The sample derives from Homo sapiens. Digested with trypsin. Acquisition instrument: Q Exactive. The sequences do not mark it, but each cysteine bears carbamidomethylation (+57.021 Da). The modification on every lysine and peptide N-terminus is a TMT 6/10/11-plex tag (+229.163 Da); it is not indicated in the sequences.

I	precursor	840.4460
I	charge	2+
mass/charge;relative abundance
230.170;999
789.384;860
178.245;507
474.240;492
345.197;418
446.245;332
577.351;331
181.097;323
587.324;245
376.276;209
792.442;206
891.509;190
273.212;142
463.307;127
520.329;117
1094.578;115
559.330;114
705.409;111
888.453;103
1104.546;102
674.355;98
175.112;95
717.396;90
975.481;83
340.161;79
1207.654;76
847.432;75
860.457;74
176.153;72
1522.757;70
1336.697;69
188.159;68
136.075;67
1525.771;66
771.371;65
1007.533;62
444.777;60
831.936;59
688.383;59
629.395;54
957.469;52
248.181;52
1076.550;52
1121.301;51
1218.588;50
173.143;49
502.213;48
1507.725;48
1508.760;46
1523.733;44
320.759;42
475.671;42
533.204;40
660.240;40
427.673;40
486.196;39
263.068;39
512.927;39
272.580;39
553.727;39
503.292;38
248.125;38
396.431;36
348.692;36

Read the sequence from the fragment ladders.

From precursor m/z 840.4460 and charge 2+, the neutral mass comes to 1678.877 Da.

y ions in order from the C-terminus, measured from water plus a proton (19.018):
y1 376.276: +357.258 = K(+229.16)
y2 463.307: +87.031 = S
y3 520.329: +57.022 = G
y4 577.351: +57.022 = G
y5 705.409: +128.058 = Q
y6 792.442: +87.033 = S
y7 891.509: +99.067 = V
From the end of the y ladder to the whole peptide (MH+): 788.38 = an unassigned stretch

The b ladder begins at 1.007 (a proton) and is read from the N-terminus:
b1 345.197: +344.190 = D with the terminal +229.16
b2 474.240: +129.043 = E
b3 587.324: +113.084 = L/I
b4 674.355: +87.031 = S
b5 789.384: +115.029 = D
b6 888.453: +99.069 = V
b7 975.481: +87.028 = S

matched_peptide = DELSDVSQGGSK; calculated_mass = 1678.878 Da. These steps cannot tell L from I.

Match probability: 99%
Peak identities:
230.170 → whole tag
789.384 → b_5
474.240 → b_2
345.197 → b_1
446.245 → a_2
577.351 → y_4
587.324 → b_3
376.276 → y_1
792.442 → y_6
891.509 → y_7
463.307 → y_2
520.329 → y_3
559.330 → a_3
705.409 → y_5
888.453 → b_6
674.355 → b_4
975.481 → b_7
860.457 → a_6
771.371 → b_5-H2O
831.936 → parent-NH3++
688.383 → y_5-NH3
957.469 → b_7-H2O
1076.550 → y_9-NH3